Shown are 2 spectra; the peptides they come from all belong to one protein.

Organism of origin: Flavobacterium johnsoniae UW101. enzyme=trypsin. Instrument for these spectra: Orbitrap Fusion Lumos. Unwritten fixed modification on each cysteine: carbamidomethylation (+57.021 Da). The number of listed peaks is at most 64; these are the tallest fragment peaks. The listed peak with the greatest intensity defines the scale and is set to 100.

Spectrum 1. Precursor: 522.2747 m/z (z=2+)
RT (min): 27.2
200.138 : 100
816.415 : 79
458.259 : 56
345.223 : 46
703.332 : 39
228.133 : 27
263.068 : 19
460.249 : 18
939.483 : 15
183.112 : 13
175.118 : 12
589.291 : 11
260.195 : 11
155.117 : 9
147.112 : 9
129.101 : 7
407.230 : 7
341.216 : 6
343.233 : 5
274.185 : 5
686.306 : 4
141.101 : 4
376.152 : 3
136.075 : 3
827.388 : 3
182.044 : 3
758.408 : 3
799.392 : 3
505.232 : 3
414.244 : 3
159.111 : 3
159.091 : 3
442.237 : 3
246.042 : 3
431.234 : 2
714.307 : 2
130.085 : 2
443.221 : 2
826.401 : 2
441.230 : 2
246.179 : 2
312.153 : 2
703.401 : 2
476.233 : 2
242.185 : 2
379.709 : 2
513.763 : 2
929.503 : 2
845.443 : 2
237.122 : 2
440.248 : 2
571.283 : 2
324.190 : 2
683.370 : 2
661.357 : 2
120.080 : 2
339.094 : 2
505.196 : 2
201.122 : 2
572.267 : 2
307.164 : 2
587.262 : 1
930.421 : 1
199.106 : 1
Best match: NILNEN(+0.98)AVR (99%)
Fragment ions:
200.138 : 100 "a2"
816.415 : 79 "y7"
458.259 : 56 "?"
345.223 : 46 "y3"
703.332 : 39 "y6"
228.133 : 27 "b2"
263.068 : 19 "?"
460.249 : 18 "y4"
939.483 : 15 "?"
183.112 : 13 "?"
175.118 : 12 "y1"
589.291 : 11 "y5"
260.195 : 11 "?"
155.117 : 9 "?"
147.112 : 9 "?"
129.101 : 7 "?"
407.230 : 7 "?"
341.216 : 6 "b3"
343.233 : 5 "?"
274.185 : 5 "y2"
686.306 : 4 "y6-NH3"
141.101 : 4 "?"
376.152 : 3 "?"
136.075 : 3 "?"
827.388 : 3 "?"
182.044 : 3 "?"
758.408 : 3 "?"
799.392 : 3 "y7-NH3"
505.232 : 3 "?"
414.244 : 3 "?"
159.111 : 3 "?"
159.091 : 3 "?"
442.237 : 3 "y4-H2O"
246.042 : 3 "?"
431.234 : 2 "?"
714.307 : 2 "?"
130.085 : 2 "?"
443.221 : 2 "y4-NH3"
826.401 : 2 "?"
441.230 : 2 "?"
246.179 : 2 "?"
312.153 : 2 "?"
703.401 : 2 "?"
476.233 : 2 "?"
242.185 : 2 "?"
379.709 : 2 "?"
513.763 : 2 "precursor-NH3^2+"
929.503 : 2 "y8"
845.443 : 2 "?"
237.122 : 2 "?"
440.248 : 2 "?"
571.283 : 2 "y5-H2O"
324.190 : 2 "b3-NH3"
683.370 : 2 "?"
661.357 : 2 "?"
120.080 : 2 "?"
339.094 : 2 "?"
505.196 : 2 "?"
201.122 : 2 "?"
572.267 : 2 "y5-NH3"
307.164 : 2 "?"
587.262 : 1 "?"
930.421 : 1 "?"
199.106 : 1 "?"

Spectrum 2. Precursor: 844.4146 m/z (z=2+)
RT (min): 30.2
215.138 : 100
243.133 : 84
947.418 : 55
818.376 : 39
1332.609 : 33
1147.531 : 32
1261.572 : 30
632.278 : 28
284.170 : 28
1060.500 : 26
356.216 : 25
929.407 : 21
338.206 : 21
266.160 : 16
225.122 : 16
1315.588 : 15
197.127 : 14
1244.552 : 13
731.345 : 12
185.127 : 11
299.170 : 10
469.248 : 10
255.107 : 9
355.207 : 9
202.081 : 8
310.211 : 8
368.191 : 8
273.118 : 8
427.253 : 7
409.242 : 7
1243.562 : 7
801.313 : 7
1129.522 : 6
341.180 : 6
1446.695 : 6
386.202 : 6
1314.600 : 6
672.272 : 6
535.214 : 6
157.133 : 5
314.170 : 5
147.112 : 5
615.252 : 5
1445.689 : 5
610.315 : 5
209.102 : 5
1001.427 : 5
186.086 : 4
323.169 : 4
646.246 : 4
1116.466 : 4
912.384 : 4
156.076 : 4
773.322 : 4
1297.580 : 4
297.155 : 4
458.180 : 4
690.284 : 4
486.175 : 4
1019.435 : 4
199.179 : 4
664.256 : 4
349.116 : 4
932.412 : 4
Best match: EIIANSIESVM(+31.99)NAHK (90%)
Fragment ions:
215.138 : 100 "a2"
243.133 : 84 "b2"
947.418 : 55 "y8"
818.376 : 39 "y7"
1332.609 : 33 "y12"
1147.531 : 32 "y10"
1261.572 : 30 "y11"
632.278 : 28 "y5"
284.170 : 28 "y2"
1060.500 : 26 "y9"
356.216 : 25 "b3"
929.407 : 21 "y8-H2O"
338.206 : 21 "b3-H2O"
266.160 : 16 "y2-H2O"
225.122 : 16 "b2-H2O"
1315.588 : 15 "y12-NH3"
197.127 : 14 "?"
1244.552 : 13 "y11-NH3"
731.345 : 12 "y6"
185.127 : 11 "internal IA"
299.170 : 10 "internal IAN"
469.248 : 10 "y4"
255.107 : 9 "internal ANS-H2O"
355.207 : 9 "y3"
202.081 : 8 "internal NS"
310.211 : 8 "?"
368.191 : 8 "?"
273.118 : 8 "internal ANS"
427.253 : 7 "b4"
409.242 : 7 "b4-H2O"
1243.562 : 7 "y11-H2O"
801.313 : 7 "?"
1129.522 : 6 "y10-H2O"
341.180 : 6 "?"
1446.695 : 6 "y13 13C"
386.202 : 6 "internal IANS"
1314.600 : 6 "y12-H2O"
672.272 : 6 "?"
535.214 : 6 "?"
157.133 : 5 "internal IA-CO"
314.170 : 5 "?"
147.112 : 5 "y1"
615.252 : 5 "y5-NH3"
1445.689 : 5 "y13"
610.315 : 5 "b6-H2O"
209.102 : 5 "internal AH"
1001.427 : 5 "?"
186.086 : 4 "internal AN"
323.169 : 4 "?"
646.246 : 4 "?"
1116.466 : 4 "?"
912.384 : 4 "?"
156.076 : 4 "?"
773.322 : 4 "?"
1297.580 : 4 "?"
297.155 : 4 "?"
458.180 : 4 "?"
690.284 : 4 "?"
486.175 : 4 "internal M(+31.99)NAH"
1019.435 : 4 "?"
199.179 : 4 "?"
664.256 : 4 "?"
349.116 : 4 "internal M(+31.99)NA"
932.412 : 4 "?"

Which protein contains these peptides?
Dihydroxy-acid dehydratase (ilvD, A5FEX8).

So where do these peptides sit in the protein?
EIIANSIESVMNAHK (95-109), NILNENAVR (253-261).

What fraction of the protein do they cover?
4% of the sequence (24 out of 562 residues).